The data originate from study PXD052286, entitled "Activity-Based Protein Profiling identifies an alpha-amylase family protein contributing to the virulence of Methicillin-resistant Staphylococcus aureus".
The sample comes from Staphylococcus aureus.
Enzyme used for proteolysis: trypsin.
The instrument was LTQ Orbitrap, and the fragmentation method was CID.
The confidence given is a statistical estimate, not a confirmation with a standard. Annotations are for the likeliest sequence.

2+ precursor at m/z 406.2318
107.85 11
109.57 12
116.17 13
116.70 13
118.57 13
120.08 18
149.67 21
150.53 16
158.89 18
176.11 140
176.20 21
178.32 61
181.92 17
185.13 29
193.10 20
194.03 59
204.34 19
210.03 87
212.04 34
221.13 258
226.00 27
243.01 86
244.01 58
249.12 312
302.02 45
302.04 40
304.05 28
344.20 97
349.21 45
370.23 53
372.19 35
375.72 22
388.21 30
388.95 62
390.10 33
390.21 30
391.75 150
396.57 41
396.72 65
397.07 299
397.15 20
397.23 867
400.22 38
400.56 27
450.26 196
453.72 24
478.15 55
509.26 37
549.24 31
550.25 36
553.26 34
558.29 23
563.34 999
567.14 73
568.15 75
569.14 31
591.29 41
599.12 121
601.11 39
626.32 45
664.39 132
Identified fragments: 349.21: y3 +TTK, 450.26: y4 +T, 563.34: y5 +I, 664.39: y6 +T, 249.12: b2 +FT, 344.20: b3-H2O, 221.13: a2, 397.23: precursor-H2O(2+), 120.08: F immonium
Call: FTITTTK
Confidence: highly likely
Chemical formula: C37H62N8O12; Neutral mass: 810.449 Da; Stretches of unproven order: T5-K7